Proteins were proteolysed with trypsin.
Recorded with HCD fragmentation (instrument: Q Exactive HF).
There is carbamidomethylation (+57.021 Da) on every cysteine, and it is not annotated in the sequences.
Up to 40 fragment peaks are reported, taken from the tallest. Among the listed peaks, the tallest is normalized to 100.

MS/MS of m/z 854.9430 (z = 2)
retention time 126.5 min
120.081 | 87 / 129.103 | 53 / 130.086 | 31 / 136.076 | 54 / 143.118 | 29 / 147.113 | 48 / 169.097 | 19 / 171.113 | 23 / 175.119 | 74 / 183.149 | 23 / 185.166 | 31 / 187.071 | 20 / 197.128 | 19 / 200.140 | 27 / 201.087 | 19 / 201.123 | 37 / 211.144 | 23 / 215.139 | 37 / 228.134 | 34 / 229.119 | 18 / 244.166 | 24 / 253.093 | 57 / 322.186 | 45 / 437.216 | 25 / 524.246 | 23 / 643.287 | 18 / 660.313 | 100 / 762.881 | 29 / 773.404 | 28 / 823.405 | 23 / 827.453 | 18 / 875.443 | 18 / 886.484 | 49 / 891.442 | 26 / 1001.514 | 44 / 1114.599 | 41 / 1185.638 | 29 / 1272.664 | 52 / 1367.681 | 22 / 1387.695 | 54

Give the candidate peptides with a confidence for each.
ALHDSALDLIPEVCR
Estimated probability: 0.99

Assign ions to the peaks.
| m/z | ion |
|---|---|
| 175.119 | y1+ |
| 660.313 | y5+ |
| 773.404 | y6+ |
| 886.484 | y7+ |
| 1001.514 | y8+ |
| 1114.599 | y9+ |
| 1185.638 | y10+ |
| 1272.664 | y11+ |
| 1387.695 | y12+ |
| 762.881 | y13++ |
| 322.186 | b3+ |
| 437.216 | b4+ |
| 524.246 | b5+ |
| 823.405 | b8+ |
| 643.287 | y5-NH3+ |
| 183.149 | int(IP-CO) |
| 201.123 | int(LD-CO) |
| 211.144 | int(IP) |
| 229.119 | int(LD) |
| 253.093 | int(HD) |

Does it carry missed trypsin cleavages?
Missed cleavages: none.